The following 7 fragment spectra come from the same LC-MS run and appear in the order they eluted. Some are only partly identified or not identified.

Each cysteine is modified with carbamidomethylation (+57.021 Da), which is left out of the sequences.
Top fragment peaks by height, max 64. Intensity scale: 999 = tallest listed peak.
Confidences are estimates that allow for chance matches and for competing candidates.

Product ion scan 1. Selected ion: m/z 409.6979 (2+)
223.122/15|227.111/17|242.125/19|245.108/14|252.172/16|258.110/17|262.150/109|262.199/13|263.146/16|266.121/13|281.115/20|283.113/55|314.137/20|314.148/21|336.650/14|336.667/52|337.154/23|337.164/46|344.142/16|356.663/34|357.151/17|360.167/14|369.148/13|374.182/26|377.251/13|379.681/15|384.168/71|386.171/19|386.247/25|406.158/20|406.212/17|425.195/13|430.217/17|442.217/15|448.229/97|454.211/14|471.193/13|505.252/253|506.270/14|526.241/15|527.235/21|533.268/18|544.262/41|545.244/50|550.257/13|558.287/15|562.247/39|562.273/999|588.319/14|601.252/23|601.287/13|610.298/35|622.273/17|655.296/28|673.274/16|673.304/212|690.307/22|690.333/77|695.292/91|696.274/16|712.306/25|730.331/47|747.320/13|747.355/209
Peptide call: AGQGGWSR [high, 99%]
Elemental formula: C34H51N13O11
Intensity explained: 68%
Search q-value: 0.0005
Stretches of unproven order: S7-R8
What each peak is: y2 (262.150) | b4 (314.148) | y6-H2O^2 (336.667) | y6-NH3^2 (337.154) | y7^2 (374.182) | y3-H2O (430.217) | y3 (448.229) | y4 (505.252) | y5-H2O (544.262) | y5-NH3 (545.244) | y5 (562.273) | y6-NH3 (673.304) | y6 (690.333) | y7-NH3 (730.331) | y7 (747.355)

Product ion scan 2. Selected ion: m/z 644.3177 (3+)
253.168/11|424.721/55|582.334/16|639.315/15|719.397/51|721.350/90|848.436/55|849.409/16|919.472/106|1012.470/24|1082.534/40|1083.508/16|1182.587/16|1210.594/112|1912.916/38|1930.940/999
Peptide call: LRPSAGHEAYQPYAQDK [fairly high, 90%]
Elemental formula: C85H127N25O27
Intensity explained: 96%
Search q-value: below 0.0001
Stretches of unproven order: L1-G6, P12-K17
What each peak is: b2-NH3 (253.168) | b8^2 (424.721) | b6 (582.334) | b7 (719.397) | y6 (721.350) | b8 (848.436) | y7 (849.409) | b9 (919.472) | y8 (1012.470) | b10 (1082.534) | y9 (1083.508) | b11 (1210.594) | parent (1930.940)

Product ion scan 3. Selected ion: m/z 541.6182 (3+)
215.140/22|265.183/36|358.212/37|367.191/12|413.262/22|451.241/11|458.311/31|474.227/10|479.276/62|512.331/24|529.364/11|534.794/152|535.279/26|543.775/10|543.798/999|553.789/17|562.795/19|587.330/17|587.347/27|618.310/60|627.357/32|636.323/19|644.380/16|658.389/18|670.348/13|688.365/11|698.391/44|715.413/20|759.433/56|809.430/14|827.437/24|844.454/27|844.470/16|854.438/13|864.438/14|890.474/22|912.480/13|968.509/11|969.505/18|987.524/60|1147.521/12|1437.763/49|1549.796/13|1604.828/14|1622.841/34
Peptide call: GQANKHPMTAEVALR [high, 99%]
Elemental formula: C68H115N23O21S
Intensity explained: 21%
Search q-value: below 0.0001
Stretches of unproven order: G1-Q2, A3-K5, V12-R15
What each peak is: b7^2 (367.191) | y4 (458.311) | b9-H2O^2 (474.227) | y10-H2O^2 (553.789) | y10^2 (562.795) | y5 (587.347) | b6-H2O (618.310) | b6 (636.323) | y6 (658.389) | y7 (759.433) | y8 (890.474) | y9-H2O (969.505) | y9 (987.524) | b11-H2O (1147.521) | y13 (1437.763) | parent (1622.841)

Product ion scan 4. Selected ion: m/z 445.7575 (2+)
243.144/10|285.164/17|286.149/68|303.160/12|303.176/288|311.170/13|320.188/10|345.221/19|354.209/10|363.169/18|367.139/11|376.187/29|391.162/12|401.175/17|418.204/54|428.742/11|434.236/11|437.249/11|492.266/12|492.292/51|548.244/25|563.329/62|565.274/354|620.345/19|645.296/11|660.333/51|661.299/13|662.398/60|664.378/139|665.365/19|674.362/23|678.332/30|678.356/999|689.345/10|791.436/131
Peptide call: VILFDQR [high, 99%]
Elemental formula: C41H67N11O11
Intensity explained: 76%
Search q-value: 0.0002
Stretches of unproven order: Q6-R7
What each peak is: y2-H2O (285.164) | y2-NH3 (286.149) | y2 (303.176) | internal-LFD (376.187) | internal-FDQ (391.162) | y3-NH3 (401.175) | y3 (418.204) | parent-NH3^2 (437.249) | y4-NH3 (548.244) | y4 (565.274) | y5 (678.356) | y6 (791.436)

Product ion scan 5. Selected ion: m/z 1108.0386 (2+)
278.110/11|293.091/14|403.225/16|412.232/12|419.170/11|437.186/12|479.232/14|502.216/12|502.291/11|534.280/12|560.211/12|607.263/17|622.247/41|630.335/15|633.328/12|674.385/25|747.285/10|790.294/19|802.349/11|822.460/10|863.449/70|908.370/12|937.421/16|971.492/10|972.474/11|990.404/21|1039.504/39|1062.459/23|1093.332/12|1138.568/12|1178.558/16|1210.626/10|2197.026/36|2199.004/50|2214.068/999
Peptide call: WSYLGIQCGTSVPASSATTTK [low, 60%]
What each peak is: b3-H2O (419.170) | b3 (437.186) | y9 (863.449) | y19^2 (971.492)
Probably co-isolated: TYNNEANTVAVSDYATVDLR, charge 2, m/z 1108.53; its peaks: b5 (622.247) | y6 (674.385) | b8 (908.370) | y9 (1039.504) | y10 (1138.568)

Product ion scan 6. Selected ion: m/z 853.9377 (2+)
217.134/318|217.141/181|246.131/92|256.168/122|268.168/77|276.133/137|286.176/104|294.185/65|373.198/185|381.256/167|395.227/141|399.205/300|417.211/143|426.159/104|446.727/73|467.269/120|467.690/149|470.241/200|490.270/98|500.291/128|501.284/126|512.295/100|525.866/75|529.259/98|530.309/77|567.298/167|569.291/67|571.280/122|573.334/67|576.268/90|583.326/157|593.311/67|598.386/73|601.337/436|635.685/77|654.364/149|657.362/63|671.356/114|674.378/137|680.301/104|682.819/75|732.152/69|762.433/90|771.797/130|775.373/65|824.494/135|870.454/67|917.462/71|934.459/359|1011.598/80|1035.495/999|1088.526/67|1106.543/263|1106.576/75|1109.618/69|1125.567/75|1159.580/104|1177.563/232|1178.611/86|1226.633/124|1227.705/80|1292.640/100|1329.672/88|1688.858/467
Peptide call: IMATLAATPDEAVEFK [fairly high, 90%]
Elemental formula: C76H123N17O25S
Intensity explained: 44%
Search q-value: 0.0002
Stretches of unproven order: I1-T4, P9-E14, F15-K16
What each peak is: a2 (217.134) | internal-LAA (256.168) | internal-ATL-H2O (268.168) | internal-ATL (286.176) | y2 (294.185) | b4-H2O (399.205) | b4 (417.211) | b5-H2O (512.295) | b5 (530.309) | b6-H2O (583.326) | b6 (601.337) | b7-H2O (654.364) | y8 (934.459) | y9 (1035.495) | y10-H2O (1088.526) | y10 (1106.543) | y11-H2O (1159.580) | y11 (1177.563)

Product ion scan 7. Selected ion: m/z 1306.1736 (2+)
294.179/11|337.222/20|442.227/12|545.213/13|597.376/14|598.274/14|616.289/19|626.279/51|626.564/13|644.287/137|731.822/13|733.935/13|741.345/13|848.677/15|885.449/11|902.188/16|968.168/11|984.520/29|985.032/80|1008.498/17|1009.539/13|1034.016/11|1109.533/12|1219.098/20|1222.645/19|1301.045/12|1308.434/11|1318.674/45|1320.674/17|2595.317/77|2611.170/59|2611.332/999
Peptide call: DSINDVPGPITLAGNIWNSSAAGITK [fairly high, 90%]
Elemental formula: C114H183N31O39
Intensity explained: 74%
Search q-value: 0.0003
Stretches of unproven order: D1-D5, G8-I10, G14-K26
What each peak is: b5 (545.213) | a6 (616.289) | b6-H2O (626.279) | b6 (644.287) | b7 (741.345) | y20^2 (984.520) | b10 (1008.498) | b11 (1109.533) | b12 (1222.645) | y13 (1318.674) | parent (2611.332)

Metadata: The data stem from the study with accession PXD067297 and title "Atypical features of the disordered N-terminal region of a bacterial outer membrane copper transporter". Taxon: Caulobacter vibrioides NA1000. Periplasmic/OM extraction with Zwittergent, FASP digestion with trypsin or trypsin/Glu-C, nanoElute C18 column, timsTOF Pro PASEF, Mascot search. Conditions of this sample: strain: NA1000; medium: PYE. The protease here was trypsin. For these measurements the instrument was timsTOF Pro.